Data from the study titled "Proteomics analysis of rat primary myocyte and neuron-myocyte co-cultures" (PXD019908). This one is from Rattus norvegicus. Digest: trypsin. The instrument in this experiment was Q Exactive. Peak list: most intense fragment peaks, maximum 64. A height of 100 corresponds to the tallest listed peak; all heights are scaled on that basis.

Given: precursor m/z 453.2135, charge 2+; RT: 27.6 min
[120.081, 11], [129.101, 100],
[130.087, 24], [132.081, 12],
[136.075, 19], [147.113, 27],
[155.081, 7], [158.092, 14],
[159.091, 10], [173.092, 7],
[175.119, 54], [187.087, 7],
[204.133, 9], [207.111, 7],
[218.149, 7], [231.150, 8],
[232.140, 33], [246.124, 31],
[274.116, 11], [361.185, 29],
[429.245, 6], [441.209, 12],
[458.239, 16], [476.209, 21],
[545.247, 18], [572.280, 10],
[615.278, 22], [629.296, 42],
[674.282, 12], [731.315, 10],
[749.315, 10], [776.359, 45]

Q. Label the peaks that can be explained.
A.
ion	m/z
y1	175.119
y2	232.140
y3	361.185
y4	476.209
b2	274.116
b4	545.247
b5	674.282
b6	731.315
y1-NH3	158.092
y5-NH3	615.278
a2	246.124
imm(W)	159.091

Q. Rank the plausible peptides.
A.
1. SWRDEGR: confident, 99%

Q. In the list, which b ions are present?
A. b2, b4, b5 and b6.

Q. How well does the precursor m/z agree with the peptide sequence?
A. m/z (calc) = 453.2148; error = -3.0 ppm.